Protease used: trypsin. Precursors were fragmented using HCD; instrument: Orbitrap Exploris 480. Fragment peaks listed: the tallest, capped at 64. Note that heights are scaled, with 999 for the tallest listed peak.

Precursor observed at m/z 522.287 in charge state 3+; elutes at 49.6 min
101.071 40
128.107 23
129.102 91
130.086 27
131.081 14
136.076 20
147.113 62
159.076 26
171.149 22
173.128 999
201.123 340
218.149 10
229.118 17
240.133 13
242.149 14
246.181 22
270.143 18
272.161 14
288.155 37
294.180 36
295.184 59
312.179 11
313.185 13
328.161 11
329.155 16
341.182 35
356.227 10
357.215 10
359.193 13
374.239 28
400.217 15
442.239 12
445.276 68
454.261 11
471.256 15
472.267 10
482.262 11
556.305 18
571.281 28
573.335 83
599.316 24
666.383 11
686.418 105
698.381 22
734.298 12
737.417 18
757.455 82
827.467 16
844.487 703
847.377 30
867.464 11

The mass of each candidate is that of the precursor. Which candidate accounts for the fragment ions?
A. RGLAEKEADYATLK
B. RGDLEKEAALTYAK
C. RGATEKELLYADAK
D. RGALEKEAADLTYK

B.

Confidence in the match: strong, 90%
Annotated peaks:
129.102 → y1-H2O
130.086 → y1-NH3
136.076 → immonium Y
147.113 → y1
201.123 → y2-NH3
218.149 → y2
329.155 → b3
442.239 → b4
482.262 → y4
571.281 → b5
666.383 → y6
737.417 → y7
Probable second peptide in the scan: TVSALQAQVK/2 at m/z 522.81, with y2 246.181, b3 288.155, b4 359.193, y3 374.239, y4 445.276, y5 573.335, y6 686.418, y7 757.455, y8 844.487